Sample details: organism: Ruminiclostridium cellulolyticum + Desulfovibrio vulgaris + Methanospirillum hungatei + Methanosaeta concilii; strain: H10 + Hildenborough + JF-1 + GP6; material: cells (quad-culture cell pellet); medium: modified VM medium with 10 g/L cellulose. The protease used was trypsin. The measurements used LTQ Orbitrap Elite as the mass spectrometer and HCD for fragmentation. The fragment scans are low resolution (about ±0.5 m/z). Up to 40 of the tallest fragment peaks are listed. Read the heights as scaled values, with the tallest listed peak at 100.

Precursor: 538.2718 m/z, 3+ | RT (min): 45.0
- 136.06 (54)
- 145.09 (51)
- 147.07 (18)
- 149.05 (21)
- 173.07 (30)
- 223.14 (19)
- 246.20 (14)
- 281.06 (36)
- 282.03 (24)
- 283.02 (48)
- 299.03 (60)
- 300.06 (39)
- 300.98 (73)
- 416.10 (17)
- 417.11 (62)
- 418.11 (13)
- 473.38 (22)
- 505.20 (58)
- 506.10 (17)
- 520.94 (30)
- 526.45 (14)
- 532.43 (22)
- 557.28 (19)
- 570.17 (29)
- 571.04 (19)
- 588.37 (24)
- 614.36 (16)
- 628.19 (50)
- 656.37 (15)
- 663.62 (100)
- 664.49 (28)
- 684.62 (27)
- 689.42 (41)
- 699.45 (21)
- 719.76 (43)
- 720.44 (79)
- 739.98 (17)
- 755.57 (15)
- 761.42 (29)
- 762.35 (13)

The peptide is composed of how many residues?
Residue count: 14.

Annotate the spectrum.
147.07 y1 +K
246.20 y2 +V
473.38 y5 +AGV
588.37 y6 +D
689.42 y7 +T
614.36 b5
761.42 b6 +F
532.43 precursor-H2O^3+
136.06 Imm-Y
762.35 b6 isotope

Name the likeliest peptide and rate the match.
{"DLHTFFYTDAGVVK": "high"}

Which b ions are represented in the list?
b5 and b6.

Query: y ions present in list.
y1, y2, y5, y6 and y7.

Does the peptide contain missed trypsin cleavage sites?
The peptide contains none.

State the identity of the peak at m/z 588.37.
The peak at m/z 588.37 is the ion y6, which here means the last 6 residues (DAGVVK), charge 1+.